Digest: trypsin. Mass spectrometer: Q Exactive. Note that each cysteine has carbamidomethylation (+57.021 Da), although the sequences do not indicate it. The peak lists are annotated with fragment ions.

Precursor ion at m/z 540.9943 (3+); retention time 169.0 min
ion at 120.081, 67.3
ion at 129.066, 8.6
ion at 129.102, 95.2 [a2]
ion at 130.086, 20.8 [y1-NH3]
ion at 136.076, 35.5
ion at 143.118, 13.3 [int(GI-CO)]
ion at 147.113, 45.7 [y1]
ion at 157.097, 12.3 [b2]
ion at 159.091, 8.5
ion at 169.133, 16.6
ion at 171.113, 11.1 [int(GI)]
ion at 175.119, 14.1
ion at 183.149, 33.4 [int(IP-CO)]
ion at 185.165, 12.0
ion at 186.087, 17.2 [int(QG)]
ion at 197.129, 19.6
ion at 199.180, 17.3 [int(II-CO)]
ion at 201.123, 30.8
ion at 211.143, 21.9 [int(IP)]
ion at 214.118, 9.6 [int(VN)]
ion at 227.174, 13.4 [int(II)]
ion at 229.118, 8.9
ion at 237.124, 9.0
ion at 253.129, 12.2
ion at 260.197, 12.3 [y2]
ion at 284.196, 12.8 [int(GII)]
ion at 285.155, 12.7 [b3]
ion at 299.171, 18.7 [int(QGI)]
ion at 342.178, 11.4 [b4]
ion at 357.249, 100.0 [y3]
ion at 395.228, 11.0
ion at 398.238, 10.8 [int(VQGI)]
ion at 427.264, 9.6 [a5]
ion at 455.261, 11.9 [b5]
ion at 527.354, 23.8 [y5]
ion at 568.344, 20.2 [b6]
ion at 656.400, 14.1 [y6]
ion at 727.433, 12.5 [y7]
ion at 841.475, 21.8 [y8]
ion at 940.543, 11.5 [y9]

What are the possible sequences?
GVQGIIIVNAEGIPIK
Conf.: 0.99

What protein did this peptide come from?
Dynein light chain roadblock (dynlrb1, Q7ZUX8), residues 16 to 31.

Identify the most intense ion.
m/z 357.249 is due to y3, that is, the last 3 residues (PIK), charge 1+.

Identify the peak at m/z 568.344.
m/z 568.344 corresponds to b6, i.e. the first 6 residues (GVQGII), charge 1+.

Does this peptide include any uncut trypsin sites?
It has none.